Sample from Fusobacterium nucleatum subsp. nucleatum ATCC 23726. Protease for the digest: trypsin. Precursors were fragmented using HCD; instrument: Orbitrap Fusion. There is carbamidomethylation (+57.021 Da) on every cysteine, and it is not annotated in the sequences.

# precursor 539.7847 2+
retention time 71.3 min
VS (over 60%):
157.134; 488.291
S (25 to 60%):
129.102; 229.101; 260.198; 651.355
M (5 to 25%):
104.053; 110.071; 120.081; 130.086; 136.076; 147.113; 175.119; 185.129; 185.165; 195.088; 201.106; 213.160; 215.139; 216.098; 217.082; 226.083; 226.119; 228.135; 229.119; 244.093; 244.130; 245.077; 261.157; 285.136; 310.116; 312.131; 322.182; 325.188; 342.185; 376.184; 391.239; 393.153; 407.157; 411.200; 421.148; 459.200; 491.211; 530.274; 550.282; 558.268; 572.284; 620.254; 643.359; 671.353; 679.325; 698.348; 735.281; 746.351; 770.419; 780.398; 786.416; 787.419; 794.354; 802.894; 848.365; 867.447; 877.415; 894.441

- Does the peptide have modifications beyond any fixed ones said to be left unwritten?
  None to report.

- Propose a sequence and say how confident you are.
  ALNEYPMLK (confidence 99%)

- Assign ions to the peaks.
  147.113 -> y1, 260.198 -> y2, 391.239 -> y3, 488.291 -> y4, 651.355 -> y5, 780.398 -> y6, 894.441 -> y7, 185.129 -> b2, 129.102 -> y1-H2O, 130.086 -> y1-NH3, 877.415 -> y7-NH3, 157.134 -> a2, 342.185 -> int(PML), 407.157 -> int(NEY), 104.053 -> Imm-M, 136.076 -> Imm-Y
Probable co-eluting peptide: VSSHFLVLDEDDNK/3 at m/z 539.93, with 261.157 -> y2, 376.184 -> y3, 411.200 -> b4, 491.211 -> y4, 558.268 -> b5, 620.254 -> y5, 671.353 -> b6, 735.281 -> y6, 770.419 -> b7, 848.365 -> y7